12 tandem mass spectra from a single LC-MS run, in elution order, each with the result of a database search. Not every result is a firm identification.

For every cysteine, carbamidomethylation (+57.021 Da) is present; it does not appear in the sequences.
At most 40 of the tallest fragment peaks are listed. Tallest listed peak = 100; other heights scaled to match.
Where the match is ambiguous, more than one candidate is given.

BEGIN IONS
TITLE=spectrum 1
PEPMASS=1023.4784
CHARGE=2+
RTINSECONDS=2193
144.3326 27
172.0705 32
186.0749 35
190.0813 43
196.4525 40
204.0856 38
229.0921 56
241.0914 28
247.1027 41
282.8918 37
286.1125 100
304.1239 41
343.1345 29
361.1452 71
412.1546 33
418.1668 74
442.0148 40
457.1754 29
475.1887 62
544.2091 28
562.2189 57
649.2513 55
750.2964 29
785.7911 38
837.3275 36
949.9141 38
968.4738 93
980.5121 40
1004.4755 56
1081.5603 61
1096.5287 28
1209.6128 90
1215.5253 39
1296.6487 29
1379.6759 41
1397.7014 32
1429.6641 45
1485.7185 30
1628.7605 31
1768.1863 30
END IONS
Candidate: FQEEDTLSASDMLKEFR (weak, 45%); alternatively none of these (weak, 55%)
Annotation: 649.25 = b5; 750.30 = b6; 1096.53 = y9; 1296.65 = y11; 1379.68 = y12-H2O; 1397.70 = y12

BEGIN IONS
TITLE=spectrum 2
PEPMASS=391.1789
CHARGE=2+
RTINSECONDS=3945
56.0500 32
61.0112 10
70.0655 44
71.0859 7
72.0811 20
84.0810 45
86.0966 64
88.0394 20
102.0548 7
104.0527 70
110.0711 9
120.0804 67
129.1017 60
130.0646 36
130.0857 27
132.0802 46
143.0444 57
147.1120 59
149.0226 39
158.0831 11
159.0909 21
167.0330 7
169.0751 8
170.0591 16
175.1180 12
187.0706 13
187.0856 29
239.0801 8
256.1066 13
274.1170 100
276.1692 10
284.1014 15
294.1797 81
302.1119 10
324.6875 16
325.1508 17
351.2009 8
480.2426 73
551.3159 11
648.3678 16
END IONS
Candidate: unassigned

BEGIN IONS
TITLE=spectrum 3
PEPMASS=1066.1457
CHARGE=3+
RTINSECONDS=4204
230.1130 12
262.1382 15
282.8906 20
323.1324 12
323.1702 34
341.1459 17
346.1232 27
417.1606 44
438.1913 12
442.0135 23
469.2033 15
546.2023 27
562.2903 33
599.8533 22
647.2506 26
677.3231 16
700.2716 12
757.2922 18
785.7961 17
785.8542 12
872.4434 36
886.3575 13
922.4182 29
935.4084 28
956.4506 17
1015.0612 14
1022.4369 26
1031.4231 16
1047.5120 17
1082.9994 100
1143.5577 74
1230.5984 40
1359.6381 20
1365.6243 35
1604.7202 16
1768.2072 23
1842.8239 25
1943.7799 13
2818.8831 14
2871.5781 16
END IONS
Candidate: unknown

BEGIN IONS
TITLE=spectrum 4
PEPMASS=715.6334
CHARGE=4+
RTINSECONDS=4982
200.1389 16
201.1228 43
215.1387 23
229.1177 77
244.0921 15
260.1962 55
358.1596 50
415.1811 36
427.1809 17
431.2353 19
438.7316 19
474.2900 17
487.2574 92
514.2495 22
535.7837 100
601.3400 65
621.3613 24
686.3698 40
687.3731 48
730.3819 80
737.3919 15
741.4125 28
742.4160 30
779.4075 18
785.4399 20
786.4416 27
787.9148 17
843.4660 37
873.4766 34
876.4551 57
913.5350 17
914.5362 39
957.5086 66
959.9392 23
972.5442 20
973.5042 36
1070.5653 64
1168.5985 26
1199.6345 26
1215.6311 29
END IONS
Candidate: unassigned

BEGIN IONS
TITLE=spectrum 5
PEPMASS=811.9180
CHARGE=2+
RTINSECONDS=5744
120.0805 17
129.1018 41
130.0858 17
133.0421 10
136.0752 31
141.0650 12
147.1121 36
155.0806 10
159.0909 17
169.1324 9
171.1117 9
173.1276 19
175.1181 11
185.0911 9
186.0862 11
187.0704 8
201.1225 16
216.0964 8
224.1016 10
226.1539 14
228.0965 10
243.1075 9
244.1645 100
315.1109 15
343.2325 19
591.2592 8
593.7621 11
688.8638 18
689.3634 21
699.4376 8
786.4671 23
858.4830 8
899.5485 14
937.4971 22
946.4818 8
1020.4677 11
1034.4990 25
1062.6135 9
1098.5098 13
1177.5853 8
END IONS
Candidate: none found

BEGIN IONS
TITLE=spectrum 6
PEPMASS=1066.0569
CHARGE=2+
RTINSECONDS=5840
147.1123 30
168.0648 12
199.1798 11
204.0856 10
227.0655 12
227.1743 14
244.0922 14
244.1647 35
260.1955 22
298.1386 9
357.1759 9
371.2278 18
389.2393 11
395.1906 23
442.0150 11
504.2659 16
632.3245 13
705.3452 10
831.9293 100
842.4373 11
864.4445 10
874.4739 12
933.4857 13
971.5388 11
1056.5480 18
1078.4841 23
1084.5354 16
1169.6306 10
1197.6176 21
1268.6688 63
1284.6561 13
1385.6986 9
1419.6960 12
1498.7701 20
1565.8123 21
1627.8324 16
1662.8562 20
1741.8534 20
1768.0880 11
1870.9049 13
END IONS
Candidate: unidentified

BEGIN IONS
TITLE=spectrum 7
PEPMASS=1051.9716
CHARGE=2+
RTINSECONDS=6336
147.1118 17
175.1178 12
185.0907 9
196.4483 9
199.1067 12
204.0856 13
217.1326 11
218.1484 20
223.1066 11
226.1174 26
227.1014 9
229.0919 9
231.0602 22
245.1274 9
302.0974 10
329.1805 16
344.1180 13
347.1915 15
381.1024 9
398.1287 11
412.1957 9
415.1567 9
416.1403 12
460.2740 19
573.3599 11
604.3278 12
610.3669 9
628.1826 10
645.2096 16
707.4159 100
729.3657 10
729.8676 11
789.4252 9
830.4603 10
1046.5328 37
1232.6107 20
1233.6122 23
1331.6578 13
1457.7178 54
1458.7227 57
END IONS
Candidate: no peptide assigned
Seems to contain ions of: DDANNDPQWSEEQLLEAK [z=2] - 147.11 = y1; 218.15 = y2; 231.06 = b2; 302.10 = b3; 347.19 = y3; 416.14 = b4; 460.27 = y4; 573.36 = y5; 645.21 = b6; 830.46 = y7; 1046.53 = y9; 1232.61 = y10; 1457.72 = y12

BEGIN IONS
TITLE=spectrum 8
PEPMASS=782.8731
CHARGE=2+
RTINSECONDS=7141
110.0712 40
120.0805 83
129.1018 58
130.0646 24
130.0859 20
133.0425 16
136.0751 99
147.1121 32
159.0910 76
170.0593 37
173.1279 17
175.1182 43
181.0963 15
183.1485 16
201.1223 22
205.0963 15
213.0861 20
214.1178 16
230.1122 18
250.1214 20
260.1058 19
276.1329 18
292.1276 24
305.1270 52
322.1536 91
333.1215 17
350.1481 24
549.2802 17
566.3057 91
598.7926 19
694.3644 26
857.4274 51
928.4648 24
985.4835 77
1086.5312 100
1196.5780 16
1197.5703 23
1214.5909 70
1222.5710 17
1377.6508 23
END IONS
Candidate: no peptide assigned

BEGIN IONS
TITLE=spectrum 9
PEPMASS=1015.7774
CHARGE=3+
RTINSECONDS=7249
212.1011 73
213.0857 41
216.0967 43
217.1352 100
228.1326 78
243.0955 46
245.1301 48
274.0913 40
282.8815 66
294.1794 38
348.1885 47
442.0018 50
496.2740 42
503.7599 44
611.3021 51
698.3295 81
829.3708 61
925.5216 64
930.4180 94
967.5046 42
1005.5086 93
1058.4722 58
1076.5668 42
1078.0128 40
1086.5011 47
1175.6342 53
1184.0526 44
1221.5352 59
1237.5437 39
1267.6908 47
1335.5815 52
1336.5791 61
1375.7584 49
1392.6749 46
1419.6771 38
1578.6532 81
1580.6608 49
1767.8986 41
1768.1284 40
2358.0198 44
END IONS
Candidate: no confident match

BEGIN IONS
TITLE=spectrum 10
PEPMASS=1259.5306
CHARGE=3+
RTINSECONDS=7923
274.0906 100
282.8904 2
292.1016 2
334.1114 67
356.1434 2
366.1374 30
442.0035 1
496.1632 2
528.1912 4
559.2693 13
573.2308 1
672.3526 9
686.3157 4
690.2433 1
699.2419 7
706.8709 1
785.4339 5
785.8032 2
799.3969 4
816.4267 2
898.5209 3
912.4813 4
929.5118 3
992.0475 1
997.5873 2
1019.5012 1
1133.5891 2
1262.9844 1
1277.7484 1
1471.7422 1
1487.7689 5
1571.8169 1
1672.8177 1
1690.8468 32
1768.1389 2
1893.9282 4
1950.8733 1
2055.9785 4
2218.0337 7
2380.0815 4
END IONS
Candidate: no confident match

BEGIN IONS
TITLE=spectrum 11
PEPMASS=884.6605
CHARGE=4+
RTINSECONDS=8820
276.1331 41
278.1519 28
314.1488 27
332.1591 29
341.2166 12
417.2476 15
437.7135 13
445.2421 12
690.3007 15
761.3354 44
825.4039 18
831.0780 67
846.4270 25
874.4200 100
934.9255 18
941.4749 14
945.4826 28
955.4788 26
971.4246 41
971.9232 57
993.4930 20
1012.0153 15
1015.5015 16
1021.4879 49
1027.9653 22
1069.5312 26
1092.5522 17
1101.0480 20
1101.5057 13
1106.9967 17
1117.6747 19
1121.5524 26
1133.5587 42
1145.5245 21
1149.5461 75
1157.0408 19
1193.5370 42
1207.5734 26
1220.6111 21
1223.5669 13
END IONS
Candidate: not identified

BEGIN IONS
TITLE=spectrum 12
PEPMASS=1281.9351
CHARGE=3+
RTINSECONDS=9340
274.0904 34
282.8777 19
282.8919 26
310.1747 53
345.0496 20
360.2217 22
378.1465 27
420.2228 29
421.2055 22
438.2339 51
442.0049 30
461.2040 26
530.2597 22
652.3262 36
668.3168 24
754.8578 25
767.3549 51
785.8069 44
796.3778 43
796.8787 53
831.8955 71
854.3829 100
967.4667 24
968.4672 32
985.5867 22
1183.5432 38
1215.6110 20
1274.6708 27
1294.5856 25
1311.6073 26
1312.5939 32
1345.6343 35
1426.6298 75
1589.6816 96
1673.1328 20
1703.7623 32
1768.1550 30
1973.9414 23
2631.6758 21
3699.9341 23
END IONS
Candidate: not identified

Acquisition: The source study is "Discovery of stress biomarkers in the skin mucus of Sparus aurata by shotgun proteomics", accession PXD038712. The sample analysed here came from Sparus aurata. Sample details: material: skin mucus; treatment: hypoxia. The digestion used trypsin. The experiment used Q Exactive as its mass spectrometer.